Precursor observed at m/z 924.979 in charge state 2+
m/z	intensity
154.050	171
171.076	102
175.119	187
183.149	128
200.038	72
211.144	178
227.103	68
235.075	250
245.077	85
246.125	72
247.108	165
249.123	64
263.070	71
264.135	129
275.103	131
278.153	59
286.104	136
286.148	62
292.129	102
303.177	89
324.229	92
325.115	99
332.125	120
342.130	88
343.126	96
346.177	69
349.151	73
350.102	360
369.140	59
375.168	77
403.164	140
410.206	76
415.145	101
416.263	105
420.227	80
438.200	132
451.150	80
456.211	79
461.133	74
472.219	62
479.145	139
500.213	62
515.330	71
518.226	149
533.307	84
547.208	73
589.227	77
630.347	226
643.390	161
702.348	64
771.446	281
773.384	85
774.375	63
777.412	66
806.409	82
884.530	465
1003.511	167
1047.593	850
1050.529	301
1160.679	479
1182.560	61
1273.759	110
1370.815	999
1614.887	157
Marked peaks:
175.119 y1 +R
303.177 y2 +Q
416.263 y3 +L
515.330 y4 +V
643.390 y5 +Q
771.446 y6 +Q
884.530 y7 +L
1047.593 y8 +Y
1160.679 y9 +L
1273.759 y10 +L
1370.815 y11 +P
1614.887 y13 +DE
235.075 b2 +SM[Oxidation]
350.102 b3 +D
479.145 b4 +E
286.148 y2-NH3
171.076 b2-CH4SO
286.104 b3-CH4SO
415.145 b4-CH4SO
461.133 b4-H2O
451.150 a4
183.149 internal-PL-CO
211.144 internal-PL
227.103 internal-EP
245.077 internal-DE
263.070 internal-M[Oxidation]D
324.229 internal-PLL
342.130 internal-DEP
Top hit: SM[Oxidation]DEPLLYLQQVLQR
Probability: 0.99
PTMs: oxidation on M2
Chemical formula: C81H133N21O26S
Monoisotopic mass: 1847.9451 Da
Explained intensity: 62%
Backbone bonds with an ion: 13 of 14
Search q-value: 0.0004
Measured neutral mass: 1847.943 Da

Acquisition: Protease: trypsin. The measurements were made on Orbitrap Fusion Lumos.